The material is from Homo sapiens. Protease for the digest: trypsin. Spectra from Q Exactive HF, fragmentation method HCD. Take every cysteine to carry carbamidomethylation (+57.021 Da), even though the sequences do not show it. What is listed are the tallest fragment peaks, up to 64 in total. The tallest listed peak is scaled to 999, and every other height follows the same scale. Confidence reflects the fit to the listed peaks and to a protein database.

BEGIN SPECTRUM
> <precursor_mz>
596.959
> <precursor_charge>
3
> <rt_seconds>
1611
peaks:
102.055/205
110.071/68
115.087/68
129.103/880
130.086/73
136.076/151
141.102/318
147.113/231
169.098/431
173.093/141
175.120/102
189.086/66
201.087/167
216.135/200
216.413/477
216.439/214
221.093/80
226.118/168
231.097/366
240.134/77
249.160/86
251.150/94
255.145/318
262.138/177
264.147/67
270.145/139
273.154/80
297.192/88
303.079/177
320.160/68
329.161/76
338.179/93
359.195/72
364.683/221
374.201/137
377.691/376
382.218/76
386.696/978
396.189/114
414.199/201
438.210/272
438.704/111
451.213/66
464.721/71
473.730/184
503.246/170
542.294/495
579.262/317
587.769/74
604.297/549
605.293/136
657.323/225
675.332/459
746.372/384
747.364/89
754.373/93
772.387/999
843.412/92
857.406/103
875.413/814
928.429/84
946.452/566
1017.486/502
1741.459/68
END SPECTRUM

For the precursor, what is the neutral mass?
That works out to 1787.855 Da: (m/z − 1.00728) × 3.

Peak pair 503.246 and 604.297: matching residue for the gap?
The residue matching the gap of 101.051 is threonine (T), residue mass 101.048.

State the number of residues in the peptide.
The peptide is 19 residues long.

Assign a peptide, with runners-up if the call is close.
KGEGTTTAEAAPATGSKPD
Chance of being right: 99%

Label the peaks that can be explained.
102.055 -> Imm-E; 169.098 -> b2-NH3; 173.093 -> internal TA; 201.087 -> internal AE; 216.135 -> internal SK; 231.097 -> y2; 240.134 -> internal AAP; 255.145 -> internal GSK-H2O; 270.145 -> internal PAT; 273.154 -> internal GSK; 329.161 -> b7-H2O++; 359.195 -> y3; 364.683 -> b8-H2O++; 377.691 -> y8-H2O++; 386.696 -> y8++; 414.199 -> internal PATGS; 438.210 -> b9++; 464.721 -> b10-H2O++; 473.730 -> b10++; 503.246 -> y5; 542.294 -> internal PATGSK; 604.297 -> y6; 657.323 -> b7-H2O; 675.332 -> b7; 746.372 -> b8; 754.373 -> y8-H2O; 772.387 -> y8; 857.406 -> b9-H2O; 875.413 -> b9; 946.452 -> b10; 1017.486 -> b11

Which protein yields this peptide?
Neuromodulin (GAP43, P17677), residues 81 to 99.